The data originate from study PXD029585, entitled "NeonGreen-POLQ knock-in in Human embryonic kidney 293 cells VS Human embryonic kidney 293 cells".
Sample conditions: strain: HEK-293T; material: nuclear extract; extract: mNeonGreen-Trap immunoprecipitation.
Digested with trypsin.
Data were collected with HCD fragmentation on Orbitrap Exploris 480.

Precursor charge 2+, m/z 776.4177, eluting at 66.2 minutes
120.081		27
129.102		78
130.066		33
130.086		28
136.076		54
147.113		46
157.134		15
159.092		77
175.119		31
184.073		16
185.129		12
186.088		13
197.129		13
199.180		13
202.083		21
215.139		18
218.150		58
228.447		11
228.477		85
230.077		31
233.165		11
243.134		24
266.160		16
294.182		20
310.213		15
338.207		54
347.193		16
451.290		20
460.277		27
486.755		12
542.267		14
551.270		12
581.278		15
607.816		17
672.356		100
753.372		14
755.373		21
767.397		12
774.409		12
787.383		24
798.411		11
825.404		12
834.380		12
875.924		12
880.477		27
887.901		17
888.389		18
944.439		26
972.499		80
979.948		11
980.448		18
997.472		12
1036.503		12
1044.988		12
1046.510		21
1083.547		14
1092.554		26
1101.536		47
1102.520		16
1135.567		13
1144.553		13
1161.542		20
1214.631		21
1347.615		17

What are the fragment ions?
672.356	y6
972.499	y9
129.102	y1-H2O
218.150	y2
338.207	b3
1101.536	y10
147.113	y1
130.086	y1-NH3
880.477	b8
460.277	y4
1092.554	b10
243.134	internal LE
787.383	y7
1214.631	y11
451.290	b4
215.139	internal LE-CO
607.816	y11 2+
347.193	y3
310.213	a3
542.267	y10-H2O 2+
197.129	a2
551.270	y10 2+
486.755	y9 2+

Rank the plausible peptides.
[-17.0265]-QLILEGKDPDLEAK
Est. probability: 0.99

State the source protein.
Probable ATP-dependent RNA helicase DDX49 (DDX49, Q9Y6V7), residues 415 to 428.